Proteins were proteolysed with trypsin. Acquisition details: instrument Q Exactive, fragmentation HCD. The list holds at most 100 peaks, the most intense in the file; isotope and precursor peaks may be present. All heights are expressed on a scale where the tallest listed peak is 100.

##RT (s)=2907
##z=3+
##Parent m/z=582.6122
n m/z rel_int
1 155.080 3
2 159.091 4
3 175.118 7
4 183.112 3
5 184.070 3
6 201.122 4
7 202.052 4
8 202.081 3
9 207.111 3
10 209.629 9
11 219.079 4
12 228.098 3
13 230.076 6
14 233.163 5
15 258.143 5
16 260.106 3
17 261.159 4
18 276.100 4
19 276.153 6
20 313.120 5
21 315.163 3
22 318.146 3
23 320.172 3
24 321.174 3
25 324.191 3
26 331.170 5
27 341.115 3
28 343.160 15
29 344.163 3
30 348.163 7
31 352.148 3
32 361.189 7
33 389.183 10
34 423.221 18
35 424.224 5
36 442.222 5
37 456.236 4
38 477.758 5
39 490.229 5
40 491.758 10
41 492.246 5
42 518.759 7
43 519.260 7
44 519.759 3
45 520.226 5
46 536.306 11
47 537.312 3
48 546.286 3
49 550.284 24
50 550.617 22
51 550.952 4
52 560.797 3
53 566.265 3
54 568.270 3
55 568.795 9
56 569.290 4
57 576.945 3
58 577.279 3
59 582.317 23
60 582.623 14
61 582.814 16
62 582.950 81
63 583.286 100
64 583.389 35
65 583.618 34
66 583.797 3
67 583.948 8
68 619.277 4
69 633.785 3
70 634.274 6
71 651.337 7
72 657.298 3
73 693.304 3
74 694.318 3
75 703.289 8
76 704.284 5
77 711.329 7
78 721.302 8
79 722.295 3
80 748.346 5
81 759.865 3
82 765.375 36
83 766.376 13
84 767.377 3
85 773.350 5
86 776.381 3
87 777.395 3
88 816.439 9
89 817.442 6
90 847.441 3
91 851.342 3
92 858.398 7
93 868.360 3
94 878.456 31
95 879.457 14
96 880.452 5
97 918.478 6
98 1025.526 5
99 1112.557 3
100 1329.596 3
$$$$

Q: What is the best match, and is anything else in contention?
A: AM[Oxidation]GIMNSFINDIFEK
Posterior probability: 99%

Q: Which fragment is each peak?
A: y(6) 765.375 | y(7) 878.456 | y(3) 423.221 | int(IND) 343.160 | y(7) iso1 879.457 | y(6) iso1 766.376 | y(4) 536.306 | b(4) 389.183 | b(7) 721.302 | b(7)-18 703.289 | y(5) 651.337 | a(4) 361.189 | b(6) 634.274 | y(2) 276.153 | b(5) 520.226 | int(FIND) 490.229 | y(3) iso1 424.224 | y(6)-17 748.346 | y(2)-18 258.143 | y(8) 1025.526 | b(3) 276.100 | b(2) 219.079 | b(8)-17 851.342 | b(8) 868.360 | y(6) iso2 767.377 | int(M[Oxidation]GI) 318.146 | y(4) iso1 537.312 | int(IND) iso1 344.163 | b(2)-64 155.080 | b(7)-64 657.298 | a(7) 693.304 | y(9) 1112.557

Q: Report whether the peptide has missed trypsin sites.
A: It has none.